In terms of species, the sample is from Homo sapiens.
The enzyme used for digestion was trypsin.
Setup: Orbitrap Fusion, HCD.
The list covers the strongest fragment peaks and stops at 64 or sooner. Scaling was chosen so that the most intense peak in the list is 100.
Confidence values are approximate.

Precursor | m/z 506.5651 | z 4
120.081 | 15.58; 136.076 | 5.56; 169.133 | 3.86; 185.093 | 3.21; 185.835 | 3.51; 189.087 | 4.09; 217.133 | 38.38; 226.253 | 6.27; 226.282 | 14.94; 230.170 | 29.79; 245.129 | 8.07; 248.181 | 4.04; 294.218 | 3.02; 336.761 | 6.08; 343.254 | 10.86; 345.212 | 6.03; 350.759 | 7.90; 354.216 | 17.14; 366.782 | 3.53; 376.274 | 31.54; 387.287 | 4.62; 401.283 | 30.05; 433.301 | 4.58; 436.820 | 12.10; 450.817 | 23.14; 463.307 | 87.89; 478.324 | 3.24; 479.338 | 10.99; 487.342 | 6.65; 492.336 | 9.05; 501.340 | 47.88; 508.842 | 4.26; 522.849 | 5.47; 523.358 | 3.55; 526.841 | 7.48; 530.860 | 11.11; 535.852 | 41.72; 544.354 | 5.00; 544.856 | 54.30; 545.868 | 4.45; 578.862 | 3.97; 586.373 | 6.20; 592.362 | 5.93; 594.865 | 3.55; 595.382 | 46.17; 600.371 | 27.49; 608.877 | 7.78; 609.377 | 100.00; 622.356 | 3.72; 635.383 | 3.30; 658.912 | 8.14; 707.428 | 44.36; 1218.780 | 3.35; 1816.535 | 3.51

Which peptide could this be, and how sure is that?
(+229.16)-K(+229.16)ITVTSEVPFSK(+229.16)
Confidence in the match: 0.99

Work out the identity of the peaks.
120.081 = imm. F; 189.087 = internal TS; 217.133 = internal PF-CO; 230.170 = tag ion; 245.129 = internal PF; 294.218 = b1++; 345.212 = y4-H2O++; 350.759 = b2++; 354.216 = y4++; 376.274 = y1+; 401.283 = b3++; 450.817 = b4++; 463.307 = y2+; 492.336 = b5-H2O++; 501.340 = b5++; 535.852 = b6-H2O++; 544.856 = b6++; 592.362 = y3-H2O+; 600.371 = b7-H2O++; 609.377 = b7++; 658.912 = b8++; 707.428 = y4+

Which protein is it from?
Large ribosomal subunit protein eL22 (RPL22, P35268), residues 69 to 80.